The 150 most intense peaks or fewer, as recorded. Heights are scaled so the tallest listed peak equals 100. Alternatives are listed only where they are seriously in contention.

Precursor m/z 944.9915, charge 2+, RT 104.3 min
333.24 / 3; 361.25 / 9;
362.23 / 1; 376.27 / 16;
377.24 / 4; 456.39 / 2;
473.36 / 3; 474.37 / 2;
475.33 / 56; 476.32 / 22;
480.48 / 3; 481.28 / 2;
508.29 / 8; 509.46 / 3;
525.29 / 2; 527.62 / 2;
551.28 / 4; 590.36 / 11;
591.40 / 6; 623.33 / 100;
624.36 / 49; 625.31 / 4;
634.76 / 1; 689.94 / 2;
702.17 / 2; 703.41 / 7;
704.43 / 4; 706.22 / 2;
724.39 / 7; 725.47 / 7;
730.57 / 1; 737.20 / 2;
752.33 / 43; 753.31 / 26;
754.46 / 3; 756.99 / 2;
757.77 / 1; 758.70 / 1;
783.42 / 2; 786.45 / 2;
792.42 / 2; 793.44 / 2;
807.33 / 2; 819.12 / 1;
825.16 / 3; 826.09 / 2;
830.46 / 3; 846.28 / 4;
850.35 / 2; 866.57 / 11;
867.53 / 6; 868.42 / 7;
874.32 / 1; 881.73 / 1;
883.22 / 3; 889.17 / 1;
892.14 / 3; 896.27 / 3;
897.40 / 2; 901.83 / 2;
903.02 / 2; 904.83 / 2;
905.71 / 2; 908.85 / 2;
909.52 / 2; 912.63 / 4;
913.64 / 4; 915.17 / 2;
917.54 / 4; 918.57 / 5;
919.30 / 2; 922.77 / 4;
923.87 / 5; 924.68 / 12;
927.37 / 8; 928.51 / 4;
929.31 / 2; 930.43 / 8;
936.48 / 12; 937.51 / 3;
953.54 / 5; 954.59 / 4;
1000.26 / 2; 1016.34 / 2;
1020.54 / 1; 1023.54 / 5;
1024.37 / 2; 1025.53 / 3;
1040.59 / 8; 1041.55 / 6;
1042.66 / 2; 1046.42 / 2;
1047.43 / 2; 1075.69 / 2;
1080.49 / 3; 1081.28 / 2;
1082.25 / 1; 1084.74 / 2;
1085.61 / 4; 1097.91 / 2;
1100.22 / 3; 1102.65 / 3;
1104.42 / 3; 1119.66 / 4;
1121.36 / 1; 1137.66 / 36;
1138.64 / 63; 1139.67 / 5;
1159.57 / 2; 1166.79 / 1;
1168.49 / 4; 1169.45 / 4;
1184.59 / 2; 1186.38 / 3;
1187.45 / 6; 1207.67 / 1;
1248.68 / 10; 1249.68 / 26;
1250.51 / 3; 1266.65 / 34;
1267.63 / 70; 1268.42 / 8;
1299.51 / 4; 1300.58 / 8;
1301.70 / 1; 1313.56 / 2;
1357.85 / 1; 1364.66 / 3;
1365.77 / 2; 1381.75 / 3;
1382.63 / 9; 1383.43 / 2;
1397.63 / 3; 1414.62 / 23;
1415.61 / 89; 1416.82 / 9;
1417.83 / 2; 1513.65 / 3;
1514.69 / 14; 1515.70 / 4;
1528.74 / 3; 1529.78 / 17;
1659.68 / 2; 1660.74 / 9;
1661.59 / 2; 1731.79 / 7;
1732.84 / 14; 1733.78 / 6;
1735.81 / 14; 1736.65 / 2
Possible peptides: {"[+229.1629]-MFDEPSSYLDVK[+229.1629]": "99%"}
Elemental formula: C80[13C]8H135N15[15N]2O26S
Theoretical neutral mass: 1887.9694 Da
Matched intensity: 48%
Bond coverage: 11 of 11
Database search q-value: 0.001
Species: Homo sapiens
Peptide ends: one end was not made by the enzyme
Ions assigned:
* 376.27 = y1+
* 475.33 = y2+
* 590.36 = y3+
* 703.41 = y4+
* 866.57 = y5+
* 953.54 = y6+
* 1040.59 = y7+
* 1137.66 = y8+
* 1266.65 = y9+
* 1381.75 = y10+
* 1528.74 = y11+
* 361.25 = b1+
* 508.29 = b2+
* 623.33 = b3+
* 752.33 = b4+
* 1299.51 = b9+
* 1414.62 = b10+
* 1513.65 = b11+
* 1119.66 = y8-H2O+
* 1248.68 = y9-H2O+
* 1249.68 = y9-NH3+
* 1364.66 = y10-NH3+
* 1168.49 = b8-H2O+
* 333.24 = a1+
* 724.39 = a4+
* 362.23 = b1+ isotope
* 377.24 = y1+ isotope
* 476.32 = y2+ isotope
* 509.46 = b2+ isotope
* 591.40 = y3+ isotope
* 624.36 = b3+ isotope
* 704.43 = y4+ isotope
* 753.31 = b4+ isotope
* 867.53 = y5+ isotope
* 1041.55 = y7+ isotope
* 1250.51 = y9-NH3+ isotope
* 1365.77 = y10-NH3+ isotope

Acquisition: The sample under study is from Homo sapiens. Sample details: fraction: 5. The enzyme used for digestion was trypsin. Acquired on Orbitrap Fusion Lumos with CID. The fragment scans are low resolution (about ±0.5 m/z).